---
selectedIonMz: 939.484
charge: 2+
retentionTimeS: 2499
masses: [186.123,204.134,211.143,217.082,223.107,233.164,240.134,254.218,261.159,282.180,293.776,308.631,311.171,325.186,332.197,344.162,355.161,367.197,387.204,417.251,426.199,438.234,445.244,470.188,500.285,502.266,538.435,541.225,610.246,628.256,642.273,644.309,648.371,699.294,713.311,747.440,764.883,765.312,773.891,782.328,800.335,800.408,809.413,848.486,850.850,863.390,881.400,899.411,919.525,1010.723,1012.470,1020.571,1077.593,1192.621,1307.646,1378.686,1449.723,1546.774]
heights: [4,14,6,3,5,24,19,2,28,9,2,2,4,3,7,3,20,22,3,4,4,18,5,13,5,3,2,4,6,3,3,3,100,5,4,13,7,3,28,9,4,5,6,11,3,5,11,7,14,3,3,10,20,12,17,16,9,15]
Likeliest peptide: LFAPAADDGTATVPLAYGK
Est. probability: 0.99
Mods: none
Intensity explained: 82%
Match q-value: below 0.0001
Species: Chaetomium thermophilum
Stretches of unproven order: L1-F2, P14-L15, G18-K19
Peaks accounted for: y_6 648.371 | y_16(2+) 773.891 | b_2 261.159 | a_2 233.164 | y_3 367.197 | y_11 1077.593 | int(PAAD) 355.161 | int(APA) 240.134 | y_4 438.234 | y_13 1307.646 | y_14 1378.686 | y_16 1546.774 | y_2 204.134 | y_9 919.525 | int(PAADD) 470.188 | y_7 747.440 | y_12 1192.621 | y_8 848.486 | y_10 1020.571 | int(PLA) 282.180 | y_15 1449.723 | y_16-H2O(2+) 764.883 | b_3 332.197 | y_17(2+) 809.413 | int(PL) 211.143 | y_17-H2O(2+) 800.408 | int(PLAY) 445.244 | b_5 500.285 | y_2-H2O 186.123 | int(APAA) 311.171 | b_11-H2O 1012.470 | int(PLAYG) 502.266 | int(FAPA) 387.204

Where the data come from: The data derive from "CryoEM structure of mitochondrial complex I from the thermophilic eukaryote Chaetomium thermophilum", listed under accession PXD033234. Taxon: Thermochaetoides thermophila. Sample details: material: purified mitochondrial complex I. The proteins had been digested by trypsin. The spectra come from Orbitrap Fusion Lumos, and fragmentation was by HCD.